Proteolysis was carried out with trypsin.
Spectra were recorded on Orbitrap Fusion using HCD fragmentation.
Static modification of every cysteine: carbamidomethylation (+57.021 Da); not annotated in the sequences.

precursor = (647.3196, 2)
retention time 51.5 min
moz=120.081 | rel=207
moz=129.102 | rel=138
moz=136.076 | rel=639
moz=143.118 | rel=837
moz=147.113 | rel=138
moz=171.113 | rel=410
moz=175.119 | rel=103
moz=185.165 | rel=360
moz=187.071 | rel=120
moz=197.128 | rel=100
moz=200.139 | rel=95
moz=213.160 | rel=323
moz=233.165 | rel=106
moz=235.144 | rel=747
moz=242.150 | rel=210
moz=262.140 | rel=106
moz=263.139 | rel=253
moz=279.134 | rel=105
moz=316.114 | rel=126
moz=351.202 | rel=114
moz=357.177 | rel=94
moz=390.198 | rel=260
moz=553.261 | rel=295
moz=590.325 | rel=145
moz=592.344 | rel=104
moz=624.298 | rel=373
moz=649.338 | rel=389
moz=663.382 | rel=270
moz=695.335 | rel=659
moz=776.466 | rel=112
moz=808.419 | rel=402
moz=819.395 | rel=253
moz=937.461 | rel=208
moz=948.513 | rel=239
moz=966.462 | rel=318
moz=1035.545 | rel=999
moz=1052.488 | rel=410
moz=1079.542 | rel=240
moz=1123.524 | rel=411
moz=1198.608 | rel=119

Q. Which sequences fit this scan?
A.
#1 GLADELAAYGADK - 0.99

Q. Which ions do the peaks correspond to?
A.
* 147.113 = y1
* 262.140 = y2
* 390.198 = y4
* 553.261 = y5
* 624.298 = y6
* 695.335 = y7
* 808.419 = y8
* 937.461 = y9
* 1052.488 = y10
* 1123.524 = y11
* 171.113 = b2
* 242.150 = b3
* 357.177 = b4
* 129.102 = y1-18
* 143.118 = a2
* 187.071 = internal-AD
* 316.114 = internal-ADE
* 136.076 = imm(Y)

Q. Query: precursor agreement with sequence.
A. The expected m/z is 647.3197, making the error -0.2 ppm.

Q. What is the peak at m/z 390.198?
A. Peak at m/z 390.198, assigned y4: the last 4 residues (GADK), charge 1+.